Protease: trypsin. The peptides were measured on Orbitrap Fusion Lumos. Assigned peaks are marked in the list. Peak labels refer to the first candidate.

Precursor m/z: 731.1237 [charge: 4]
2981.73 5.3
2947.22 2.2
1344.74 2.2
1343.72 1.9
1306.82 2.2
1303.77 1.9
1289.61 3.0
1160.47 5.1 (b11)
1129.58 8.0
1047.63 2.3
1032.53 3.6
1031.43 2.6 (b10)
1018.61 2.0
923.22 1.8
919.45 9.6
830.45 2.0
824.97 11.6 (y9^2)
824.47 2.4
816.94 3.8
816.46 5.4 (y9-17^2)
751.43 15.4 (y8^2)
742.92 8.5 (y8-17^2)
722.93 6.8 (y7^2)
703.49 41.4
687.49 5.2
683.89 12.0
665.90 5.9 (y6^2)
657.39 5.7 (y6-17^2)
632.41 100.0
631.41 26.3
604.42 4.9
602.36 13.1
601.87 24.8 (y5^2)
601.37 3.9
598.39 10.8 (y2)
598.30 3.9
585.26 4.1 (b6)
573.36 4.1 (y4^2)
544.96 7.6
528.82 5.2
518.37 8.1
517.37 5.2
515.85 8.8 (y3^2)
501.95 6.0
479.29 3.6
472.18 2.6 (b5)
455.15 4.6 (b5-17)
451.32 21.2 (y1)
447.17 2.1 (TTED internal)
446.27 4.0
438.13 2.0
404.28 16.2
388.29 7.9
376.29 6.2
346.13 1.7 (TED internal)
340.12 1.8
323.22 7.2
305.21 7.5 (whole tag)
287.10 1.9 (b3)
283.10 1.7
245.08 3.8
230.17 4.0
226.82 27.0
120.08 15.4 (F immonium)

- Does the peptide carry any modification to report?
  Yes, this peptide has a TMTpro tag on K19 and a TMTpro tag on K21.

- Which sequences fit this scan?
  NGDGQITTEDELFGNQGDK(+304.21)FK(+304.21), 99%

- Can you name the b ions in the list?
  b3, b5, b6, b10 and b11.

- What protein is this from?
  EF-hand domain-containing protein (Bd2723, Q6MJP7), residues 263 to 283.

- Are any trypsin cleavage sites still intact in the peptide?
  missed=1; after K19.